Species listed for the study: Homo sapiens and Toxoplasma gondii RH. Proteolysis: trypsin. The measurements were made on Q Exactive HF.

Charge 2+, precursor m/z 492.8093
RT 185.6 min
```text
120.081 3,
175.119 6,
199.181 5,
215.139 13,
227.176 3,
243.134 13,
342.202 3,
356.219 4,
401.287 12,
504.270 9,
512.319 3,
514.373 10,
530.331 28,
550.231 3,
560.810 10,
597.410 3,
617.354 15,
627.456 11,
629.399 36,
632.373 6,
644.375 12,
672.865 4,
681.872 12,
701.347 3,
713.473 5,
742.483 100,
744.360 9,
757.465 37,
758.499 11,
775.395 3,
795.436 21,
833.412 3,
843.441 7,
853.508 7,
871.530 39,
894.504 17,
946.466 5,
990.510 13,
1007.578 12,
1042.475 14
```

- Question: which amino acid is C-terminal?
  Arginine, symbol R.

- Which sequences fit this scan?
  LELVELIR - 99%

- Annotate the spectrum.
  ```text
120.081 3 none,
175.119 6 y1,
199.181 5 int(LI-CO),
215.139 13 a2,
227.176 3 int(LI),
243.134 13 b2,
342.202 3 int(ELV),
356.219 4 b3,
401.287 12 y3,
504.270 9 none,
512.319 3 y4-H2O,
514.373 10 none,
530.331 28 y4,
550.231 3 none,
560.810 10 none,
597.410 3 none,
617.354 15 none,
627.456 11 none,
629.399 36 y5,
632.373 6 none,
644.375 12 none,
672.865 4 none,
681.872 12 none,
701.347 3 none,
713.473 5 none,
742.483 100 y6,
744.360 9 none,
757.465 37 none,
758.499 11 none,
775.395 3 none,
795.436 21 none,
833.412 3 none,
843.441 7 none,
853.508 7 y7-H2O,
871.530 39 y7,
894.504 17 none,
946.466 5 none,
990.510 13 none,
1007.578 12 none,
1042.475 14 none
```